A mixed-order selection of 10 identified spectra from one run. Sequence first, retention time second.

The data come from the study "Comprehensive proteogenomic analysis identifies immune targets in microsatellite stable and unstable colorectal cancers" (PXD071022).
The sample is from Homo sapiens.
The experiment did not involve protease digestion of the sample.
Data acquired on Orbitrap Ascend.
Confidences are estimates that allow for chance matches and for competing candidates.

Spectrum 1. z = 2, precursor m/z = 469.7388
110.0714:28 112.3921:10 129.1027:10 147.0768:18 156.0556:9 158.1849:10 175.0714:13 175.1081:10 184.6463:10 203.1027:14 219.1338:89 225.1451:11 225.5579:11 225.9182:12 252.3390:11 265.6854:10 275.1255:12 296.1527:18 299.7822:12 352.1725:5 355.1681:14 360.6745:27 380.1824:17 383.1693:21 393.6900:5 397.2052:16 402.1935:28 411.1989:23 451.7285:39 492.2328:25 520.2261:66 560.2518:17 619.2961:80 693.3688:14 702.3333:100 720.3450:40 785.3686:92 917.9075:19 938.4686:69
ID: SSAHHVTTV, firm, 99%
Assigned peaks: {"b7-H2O": 702.3333, "y2": 219.1338, "b6": 619.2961, "precursor": 938.4686, "b5": 520.2261, "b7": 720.3450, "b8-H2O(2+)": 402.1935, "Imm-H": 110.0714, "b7(2+)": 360.6745, "a5": 492.2328, "b8(2+)": 411.1989, "b4": 383.1693, "a2": 147.0768, "y6": 693.3688, "TT internal": 203.1027, "b2": 175.0714, "HH internal": 275.1255, "TT-CO internal": 175.1081}
Recorded at 12.9 min

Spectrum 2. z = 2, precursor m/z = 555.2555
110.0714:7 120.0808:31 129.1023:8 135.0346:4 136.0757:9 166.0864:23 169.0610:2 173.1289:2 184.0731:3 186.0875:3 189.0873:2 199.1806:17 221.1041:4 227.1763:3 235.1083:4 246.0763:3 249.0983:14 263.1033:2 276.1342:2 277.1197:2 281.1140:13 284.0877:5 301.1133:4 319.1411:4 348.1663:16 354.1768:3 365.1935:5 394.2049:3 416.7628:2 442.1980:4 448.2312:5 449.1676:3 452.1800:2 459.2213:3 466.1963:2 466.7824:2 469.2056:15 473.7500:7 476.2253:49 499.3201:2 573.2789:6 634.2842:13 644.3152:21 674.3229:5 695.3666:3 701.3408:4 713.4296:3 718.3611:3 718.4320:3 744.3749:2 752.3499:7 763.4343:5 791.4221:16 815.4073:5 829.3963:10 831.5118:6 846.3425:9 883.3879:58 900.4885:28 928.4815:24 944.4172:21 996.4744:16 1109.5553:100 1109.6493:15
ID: [-17.0265]-QHVQPAGQDF, firm, 99%
Assigned peaks: {"b4": 476.2253, "Imm-F": 120.0808, "y1": 166.0864, "b9": 944.4172, "b6": 644.3152, "b3": 348.1663, "PAGQD internal": 469.2056, "b2": 249.0983, "y2": 281.1140, "y6": 634.2842, "b8": 829.3963, "Imm-H": 110.0714, "b5": 573.2789, "a4": 448.2312, "HVQ internal": 365.1935, "a2": 221.1041, "GQD internal": 301.1133, "b7": 701.3408, "QPAG internal": 354.1768, "y4-NH3": 449.1676, "y2-H2O": 263.1033, "y4": 466.1963}
Recorded at 53.0 min

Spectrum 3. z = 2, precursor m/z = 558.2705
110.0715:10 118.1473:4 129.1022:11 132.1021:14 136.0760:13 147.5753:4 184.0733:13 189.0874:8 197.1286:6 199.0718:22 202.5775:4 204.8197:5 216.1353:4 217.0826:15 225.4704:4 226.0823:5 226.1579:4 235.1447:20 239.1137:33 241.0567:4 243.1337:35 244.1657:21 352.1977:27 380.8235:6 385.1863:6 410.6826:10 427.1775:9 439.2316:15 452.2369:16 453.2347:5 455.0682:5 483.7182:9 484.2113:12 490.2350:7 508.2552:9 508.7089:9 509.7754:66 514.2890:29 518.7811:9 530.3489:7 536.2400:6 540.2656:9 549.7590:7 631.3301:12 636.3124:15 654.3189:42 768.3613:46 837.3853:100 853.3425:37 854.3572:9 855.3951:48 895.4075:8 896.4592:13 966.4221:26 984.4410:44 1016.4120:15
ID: THISSQNSEL, firm, 99%
Assigned peaks: {"b8-H2O": 837.3853, "b8": 855.3951, "b7": 768.3613, "b9": 984.4410, "b6": 654.3189, "y2-H2O": 243.1337, "b2": 239.1137, "b3": 352.1977, "b9-H2O": 966.4221, "SE-H2O internal": 199.0718, "b4": 439.2316, "SE internal": 217.0826, "b6-H2O": 636.3124, "y1": 132.1021, "b9-NH3(2+)": 484.2113, "Imm-H": 110.0715, "b5-H2O": 508.2552, "b9-H2O(2+)": 483.7182, "SE-CO internal": 189.0874, "precursor-NH3(2+)": 549.7590}
Recorded at 31.4 min

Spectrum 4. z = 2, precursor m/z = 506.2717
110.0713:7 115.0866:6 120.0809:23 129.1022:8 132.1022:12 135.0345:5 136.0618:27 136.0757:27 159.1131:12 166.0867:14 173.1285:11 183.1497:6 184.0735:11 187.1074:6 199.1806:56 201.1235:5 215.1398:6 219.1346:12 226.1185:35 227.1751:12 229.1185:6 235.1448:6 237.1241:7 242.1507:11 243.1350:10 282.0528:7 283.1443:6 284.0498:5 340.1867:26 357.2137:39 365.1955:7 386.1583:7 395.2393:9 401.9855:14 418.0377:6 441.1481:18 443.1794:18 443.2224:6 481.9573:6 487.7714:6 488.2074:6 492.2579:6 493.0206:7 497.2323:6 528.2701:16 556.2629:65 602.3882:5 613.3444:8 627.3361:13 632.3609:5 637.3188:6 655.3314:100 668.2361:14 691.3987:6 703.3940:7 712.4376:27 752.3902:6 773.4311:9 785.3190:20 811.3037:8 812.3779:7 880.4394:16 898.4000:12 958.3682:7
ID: [-17.0265]-QHHGLVPQI, firm, 99%
Assigned peaks: {"b6": 655.3314, "b5": 556.2629, "y3": 357.2137, "y3-NH3": 340.1867, "b4": 443.1794, "a5": 528.2701, "b8": 880.4394, "a6": 627.3361, "y1": 132.1022, "y2-H2O": 242.1507, "y2-NH3": 243.1350, "Imm-H": 110.0713, "b3": 386.1583, "b7": 752.3902, "b6-H2O": 637.3188}
Recorded at 68.8 min

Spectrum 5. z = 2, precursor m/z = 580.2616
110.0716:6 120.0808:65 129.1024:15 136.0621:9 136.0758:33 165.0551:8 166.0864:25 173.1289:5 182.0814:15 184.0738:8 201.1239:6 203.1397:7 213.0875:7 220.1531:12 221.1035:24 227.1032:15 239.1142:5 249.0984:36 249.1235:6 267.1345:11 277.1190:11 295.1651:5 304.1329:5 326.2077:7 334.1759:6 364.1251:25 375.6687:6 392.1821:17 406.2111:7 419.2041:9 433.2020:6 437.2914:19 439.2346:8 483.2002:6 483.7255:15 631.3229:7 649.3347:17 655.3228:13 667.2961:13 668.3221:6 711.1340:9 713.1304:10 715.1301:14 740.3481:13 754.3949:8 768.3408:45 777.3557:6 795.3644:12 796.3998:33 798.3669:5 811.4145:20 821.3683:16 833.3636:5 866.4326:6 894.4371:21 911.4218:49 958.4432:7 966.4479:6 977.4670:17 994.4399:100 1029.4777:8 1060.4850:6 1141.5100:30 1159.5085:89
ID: [-17.0265]-QHDFRTPEF, firm, 99%
Assigned peaks: {"b8": 994.4399, "Imm-F": 120.0808, "y7": 911.4218, "b6": 768.3408, "b2": 249.0984, "y6": 796.3998, "b3": 364.1251, "y1": 166.0864, "a2": 221.1035, "y5": 649.3347, "y3": 392.1821, "PE internal": 227.1032, "a6": 740.3481, "b5": 667.2961, "y2-H2O": 277.1190, "DFR internal": 419.2041, "y5-H2O": 631.3229, "Imm-H": 110.0716, "b7(2+)": 433.2020, "b6-H2O(2+)": 375.6687, "a8": 966.4479}
Another precursor seems to contribute: THMTAIVGM[+15.9949]AL (2+, m/z 580.80): y2 203.1397, b2 239.1142, b6 655.3228, b7 754.3949, b8 811.4145, b9 958.4432
Recorded at 73.1 min

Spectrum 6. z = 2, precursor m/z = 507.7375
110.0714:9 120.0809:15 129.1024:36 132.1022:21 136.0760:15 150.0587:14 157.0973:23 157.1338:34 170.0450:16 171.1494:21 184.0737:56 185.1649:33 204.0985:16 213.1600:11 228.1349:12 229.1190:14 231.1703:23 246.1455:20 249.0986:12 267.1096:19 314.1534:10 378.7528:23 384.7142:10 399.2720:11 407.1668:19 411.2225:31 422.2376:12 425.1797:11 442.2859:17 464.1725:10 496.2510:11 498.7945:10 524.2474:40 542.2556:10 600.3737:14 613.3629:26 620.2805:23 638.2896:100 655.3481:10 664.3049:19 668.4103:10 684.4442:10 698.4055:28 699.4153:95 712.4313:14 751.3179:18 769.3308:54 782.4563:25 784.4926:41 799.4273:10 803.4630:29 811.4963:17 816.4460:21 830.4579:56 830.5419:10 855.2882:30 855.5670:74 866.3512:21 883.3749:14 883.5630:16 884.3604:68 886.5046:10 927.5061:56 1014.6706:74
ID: EHSAVNMNL, firm, 99%
Assigned peaks: {"b6": 638.2896, "b7": 769.3308, "b5": 524.2474, "b6-H2O": 620.2805, "y1": 132.1022, "b8-NH3": 866.3512, "y2": 246.1455, "b2": 267.1096, "b4-H2O": 407.1668, "b7-H2O": 751.3179, "b8": 883.3749, "y2-NH3": 229.1190, "y2-H2O": 228.1349, "b2-H2O": 249.0986, "a5": 496.2510, "b4": 425.1797, "Imm-H": 110.0714}
Recorded at 53.2 min

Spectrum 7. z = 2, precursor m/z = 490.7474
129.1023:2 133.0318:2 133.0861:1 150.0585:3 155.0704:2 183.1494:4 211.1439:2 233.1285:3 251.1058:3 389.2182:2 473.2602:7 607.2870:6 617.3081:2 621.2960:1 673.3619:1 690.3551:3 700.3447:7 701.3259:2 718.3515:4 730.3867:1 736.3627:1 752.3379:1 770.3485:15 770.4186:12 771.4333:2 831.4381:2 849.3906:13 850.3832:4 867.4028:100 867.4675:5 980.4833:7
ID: IPYKGGNTM, firm, 99%
Assigned peaks: {"y8": 867.4028, "y7": 770.3485, "y8-H2O": 849.3906, "precursor": 980.4833, "y6": 607.2870, "a2": 183.1494, "y8-NH3": 850.3832, "y1": 150.0585, "y2": 251.1058, "b8": 831.4381, "b2": 211.1439, "PYKGGN internal": 617.3081, "PYK internal": 389.2182, "b7": 730.3867, "y7-H2O": 752.3379}
Recorded at 35.3 min

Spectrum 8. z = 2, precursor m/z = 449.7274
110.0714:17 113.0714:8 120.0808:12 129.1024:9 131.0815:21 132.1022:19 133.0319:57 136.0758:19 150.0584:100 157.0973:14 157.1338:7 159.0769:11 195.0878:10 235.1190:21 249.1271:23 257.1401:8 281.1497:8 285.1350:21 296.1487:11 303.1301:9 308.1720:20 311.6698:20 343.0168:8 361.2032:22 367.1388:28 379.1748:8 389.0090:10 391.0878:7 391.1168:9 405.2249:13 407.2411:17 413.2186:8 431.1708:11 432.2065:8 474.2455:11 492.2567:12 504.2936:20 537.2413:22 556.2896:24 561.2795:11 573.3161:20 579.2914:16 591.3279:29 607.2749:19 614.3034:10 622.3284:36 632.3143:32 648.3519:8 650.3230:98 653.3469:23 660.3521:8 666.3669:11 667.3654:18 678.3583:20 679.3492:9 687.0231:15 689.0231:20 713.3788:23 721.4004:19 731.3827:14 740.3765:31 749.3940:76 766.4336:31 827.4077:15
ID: ASSPHGLVM, firm, 99%
Assigned peaks: {"y1": 150.0584, "b7": 650.3230, "b8": 749.3940, "a7": 622.3284, "b7-H2O": 632.3143, "y7": 740.3765, "y5": 556.2896, "y6": 653.3469, "y2": 249.1271, "b6": 537.2413, "a2": 131.0815, "PHGLV internal": 504.2936, "HGL internal": 308.1720, "a8": 721.4004, "HGLV internal": 407.2411, "Imm-H": 110.0714, "y8": 827.4077, "b8-H2O": 731.3827, "PHGL internal": 405.2249, "b2": 159.0769, "SPHG internal": 379.1748}
Recorded at 48.0 min

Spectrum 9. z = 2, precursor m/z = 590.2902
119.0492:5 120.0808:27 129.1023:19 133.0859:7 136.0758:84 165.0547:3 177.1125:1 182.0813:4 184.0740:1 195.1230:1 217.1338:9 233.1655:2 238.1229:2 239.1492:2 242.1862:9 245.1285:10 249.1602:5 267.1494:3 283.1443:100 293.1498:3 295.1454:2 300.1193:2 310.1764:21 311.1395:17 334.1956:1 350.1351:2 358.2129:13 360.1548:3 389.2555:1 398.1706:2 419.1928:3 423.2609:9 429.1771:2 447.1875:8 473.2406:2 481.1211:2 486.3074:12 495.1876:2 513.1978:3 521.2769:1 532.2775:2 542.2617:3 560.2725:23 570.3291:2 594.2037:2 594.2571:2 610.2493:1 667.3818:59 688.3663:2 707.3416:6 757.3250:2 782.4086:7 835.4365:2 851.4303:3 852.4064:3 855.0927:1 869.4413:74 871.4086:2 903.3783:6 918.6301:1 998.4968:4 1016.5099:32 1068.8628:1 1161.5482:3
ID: YFSDPFLKY, firm, 99%
Assigned peaks: {"a2": 283.1443, "Imm-Y": 136.0758, "y7": 869.4413, "y5": 667.3818, "y8": 1016.5099, "Imm-F": 120.0808, "y2": 310.1764, "b2": 311.1395, "PFL internal": 358.2129, "PFLK internal": 486.3074, "PF internal": 245.1285, "PF-CO internal": 217.1338, "LK internal": 242.1862, "y3": 423.2609, "FSDP internal": 447.1875, "y6": 782.4086, "b8": 998.4968, "y1": 182.0813, "b4": 513.1978, "y7-H2O": 851.4303, "y2-NH3": 293.1498, "DPF internal": 360.1548, "b4-H2O": 495.1876, "DPFL internal": 473.2406, "b3": 398.1706, "SDP internal": 300.1193, "b6": 757.3250, "y4": 570.3291, "FSD internal": 350.1351, "b5": 610.2493, "y5(2+)": 334.1956, "FLK internal": 389.2555}
Recorded at 101.3 min

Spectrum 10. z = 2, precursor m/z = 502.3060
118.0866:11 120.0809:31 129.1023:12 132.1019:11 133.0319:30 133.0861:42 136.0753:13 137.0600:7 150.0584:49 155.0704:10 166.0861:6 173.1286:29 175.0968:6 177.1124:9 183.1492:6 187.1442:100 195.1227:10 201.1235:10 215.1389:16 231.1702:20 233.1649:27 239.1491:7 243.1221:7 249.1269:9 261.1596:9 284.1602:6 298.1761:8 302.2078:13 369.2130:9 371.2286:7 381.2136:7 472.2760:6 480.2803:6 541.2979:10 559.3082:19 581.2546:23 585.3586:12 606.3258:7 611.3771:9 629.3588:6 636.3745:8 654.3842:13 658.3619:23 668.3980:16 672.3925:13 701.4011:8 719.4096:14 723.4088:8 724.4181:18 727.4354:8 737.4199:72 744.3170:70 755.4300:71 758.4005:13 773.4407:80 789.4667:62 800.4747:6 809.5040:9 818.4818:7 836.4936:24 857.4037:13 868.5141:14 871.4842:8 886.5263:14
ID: TLKELTSLV, firm, 98%
Assigned peaks: {"a2": 187.1442, "b7": 773.4407, "b7-H2O": 755.4300, "y7": 789.4667, "y2": 231.1702, "b2": 215.1389, "b6-H2O": 668.3980, "b8": 886.5263, "b8-H2O": 868.5141, "b5": 585.3586, "y1": 118.0866, "LKE internal": 371.2286, "b4": 472.2760}
Recorded at 89.5 min